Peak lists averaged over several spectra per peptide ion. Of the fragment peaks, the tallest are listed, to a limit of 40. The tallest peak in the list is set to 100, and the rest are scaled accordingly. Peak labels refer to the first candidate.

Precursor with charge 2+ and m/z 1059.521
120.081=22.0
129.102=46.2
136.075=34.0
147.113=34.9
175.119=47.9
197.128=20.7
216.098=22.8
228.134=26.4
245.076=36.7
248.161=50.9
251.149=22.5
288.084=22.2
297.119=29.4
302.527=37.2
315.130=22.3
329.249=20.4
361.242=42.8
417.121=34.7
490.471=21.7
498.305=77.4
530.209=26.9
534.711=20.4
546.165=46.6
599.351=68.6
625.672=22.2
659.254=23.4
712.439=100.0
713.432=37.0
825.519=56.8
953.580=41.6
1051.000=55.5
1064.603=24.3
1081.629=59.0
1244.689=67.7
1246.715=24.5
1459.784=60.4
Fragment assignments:
m/z 147.113: y1
m/z 248.161: y2
m/z 361.242: y3
m/z 498.305: y4
m/z 599.351: y5
m/z 712.439: y6
m/z 825.519: y7
m/z 953.580: y8
m/z 1081.629: y9
m/z 1244.689: y10
m/z 1459.784: y12
m/z 530.209: b5
m/z 659.254: b6
m/z 129.102: y1-H2O
m/z 1064.603: y9-NH3
m/z 1051.000: precursor-NH3^2
m/z 216.098: int SQ
m/z 245.076: int DE
m/z 251.149: int HL
m/z 288.084: int GDD
m/z 417.121: int GDDE
m/z 136.075: Imm-Y
m/z 713.432: y6 isotope
Likeliest peptide: IGDDEESQYQQILTHLTK, probability 0.99
PTMs: none; Bond coverage: 12 of 17; Protein: Putative DNA repair helicase RadD (radD, P33919); Residues: 122-139; Order not fixed by the main ion series: I1-E5, S7-Q8

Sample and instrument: The analysed material came from Escherichia coli. The fragmentation method was HCD.